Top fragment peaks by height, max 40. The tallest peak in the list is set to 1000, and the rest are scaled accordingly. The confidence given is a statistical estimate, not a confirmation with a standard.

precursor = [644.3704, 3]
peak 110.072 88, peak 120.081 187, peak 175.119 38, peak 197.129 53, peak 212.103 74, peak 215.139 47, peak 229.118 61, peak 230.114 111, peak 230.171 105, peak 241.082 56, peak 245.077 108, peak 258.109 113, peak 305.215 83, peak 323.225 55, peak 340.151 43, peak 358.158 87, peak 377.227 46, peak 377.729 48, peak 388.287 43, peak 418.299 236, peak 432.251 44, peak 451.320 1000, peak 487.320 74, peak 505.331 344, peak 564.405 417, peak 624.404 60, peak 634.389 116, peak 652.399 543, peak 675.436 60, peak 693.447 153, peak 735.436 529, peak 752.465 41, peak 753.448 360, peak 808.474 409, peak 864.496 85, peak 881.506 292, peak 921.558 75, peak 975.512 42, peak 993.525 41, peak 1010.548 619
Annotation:
mz,ion
120.081,immonium F
212.103,int. TQ-18
229.118,int. ID
230.114,int. TQ
245.077,int. DE
258.109,int. QQ(deam)
305.215,cleaved tag
418.299,b1
451.320,y1
487.320,b2-18
505.331,b2
564.405,y2
624.404,a3
634.389,b3-18
652.399,b3
675.436,y3-18
693.447,y3
735.436,b4-18
753.448,b4
808.474,y4
881.506,b5
921.558,y5
993.525,b6-17
1010.548,b6
Peptide call: (tmtpro)-LSFTQQ(deam)IDELK(tmtpro) [very strong]
Mods: a TMTpro tag on the N-terminus, deamidation on Q6 and a TMTpro tag on K11 | Precursor mass error: -0.8 ppm | Bonds covered: 10 of 10 | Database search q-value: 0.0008 | From protein: Myosin heavy chain, cardiac muscle isoform isoform X3 (LOC103050634, A0A9F2QWV4) | Location: 1396-1406 | Species: Python bivittatus | Order not shown by the fragments: none

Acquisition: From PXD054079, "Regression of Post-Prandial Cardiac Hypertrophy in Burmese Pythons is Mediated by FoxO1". The origin of the sample is Python bivittatus. Peptides were produced with trypsin as the protease. Mass spectrometer used: Q Exactive HF-X. Fragments with a clear isotope pattern were recalculated as singly charged ions.